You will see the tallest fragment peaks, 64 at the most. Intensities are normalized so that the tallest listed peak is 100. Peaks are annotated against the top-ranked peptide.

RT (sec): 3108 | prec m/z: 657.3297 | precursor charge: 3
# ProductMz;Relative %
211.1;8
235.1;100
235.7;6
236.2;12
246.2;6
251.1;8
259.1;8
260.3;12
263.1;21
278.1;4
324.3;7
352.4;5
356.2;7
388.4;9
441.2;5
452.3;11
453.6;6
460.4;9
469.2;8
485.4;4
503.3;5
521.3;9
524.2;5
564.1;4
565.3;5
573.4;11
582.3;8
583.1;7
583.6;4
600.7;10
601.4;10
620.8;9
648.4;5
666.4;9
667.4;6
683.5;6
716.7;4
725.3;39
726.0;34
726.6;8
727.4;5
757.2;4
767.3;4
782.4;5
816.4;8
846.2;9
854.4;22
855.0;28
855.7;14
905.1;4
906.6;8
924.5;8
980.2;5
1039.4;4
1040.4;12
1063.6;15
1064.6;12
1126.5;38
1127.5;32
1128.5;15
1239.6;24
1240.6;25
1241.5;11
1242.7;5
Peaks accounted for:
  235.1 a2
  260.3 y2
  263.1 b2
  388.4 y3
  485.4 y4-18
  521.3 b5
  601.4 b6-17
  620.8 y10^2
  648.4 y5-18
  666.4 y5
  725.3 y12^2 or b13-18^2
  782.4 y13^2
  854.4 y15^2
  924.5 y7
  1039.4 y8
  1126.5 y9
  1127.5 y9 M+1
  1239.6 y10
Ranked matches: {"YVSGNPILSDEEYDKLK": "99%"}
Calculated monoisotopic mass: 1968.9680 Da
Precursor error: -0.4 ppm
Explained intensity: 47%
Bond coverage: 10 of 16
Order taken from the database: Y1-V2, S3-G4, P6-I7, Y13-D14, L16-K17

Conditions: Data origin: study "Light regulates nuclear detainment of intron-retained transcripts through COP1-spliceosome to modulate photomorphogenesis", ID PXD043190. The sample is from Arabidopsis thaliana. Sample conditions: genotype: DCS6 overexpression (YFP tag); treatment: immunoprecipitation bait DCS6 (YFP tag). The peptides come from proteins digested with trypsin. The mass spectrometer used was Orbitrap Fusion, with HCD as the fragmentation method. MS2 resolution: low (0.5 m/z tolerance).